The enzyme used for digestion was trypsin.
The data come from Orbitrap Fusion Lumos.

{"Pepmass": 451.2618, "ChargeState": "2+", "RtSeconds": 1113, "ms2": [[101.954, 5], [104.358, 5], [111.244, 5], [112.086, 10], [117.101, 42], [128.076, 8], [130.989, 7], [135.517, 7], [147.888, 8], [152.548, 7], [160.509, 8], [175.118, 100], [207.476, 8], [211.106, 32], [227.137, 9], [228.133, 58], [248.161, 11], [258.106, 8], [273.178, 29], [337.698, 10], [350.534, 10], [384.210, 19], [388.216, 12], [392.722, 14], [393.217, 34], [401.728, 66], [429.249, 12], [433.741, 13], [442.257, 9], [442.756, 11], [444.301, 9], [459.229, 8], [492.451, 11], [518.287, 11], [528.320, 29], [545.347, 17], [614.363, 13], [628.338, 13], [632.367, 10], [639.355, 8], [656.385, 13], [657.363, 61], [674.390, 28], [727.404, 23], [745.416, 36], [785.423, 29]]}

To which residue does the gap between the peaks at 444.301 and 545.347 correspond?
Here the gap is 101.046, a match for threonine (T) with its residue mass of 101.048.

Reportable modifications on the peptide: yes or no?
None to report.

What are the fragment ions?
175.118,y1 +R
444.301,y3 +LR
545.347,y4 +T
273.178,y4++
674.390,y5 +E
337.698,y5++
401.728,y6++ +Q
228.133,b2 +VQ
727.404,b6
528.320,y4-NH3
656.385,y5-H2O
657.363,y5-NH3
785.423,y6-NH3
392.722,y6-H2O++
393.217,y6-NH3++
211.106,b2-NH3
442.257,p-H2O++
258.106,QE internal
112.086,imm. R-NH3

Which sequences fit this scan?
VQETLRR (0.95)

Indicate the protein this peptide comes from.
Urocanate hydratase (hutU, A5FIN3), residues 371 to 377.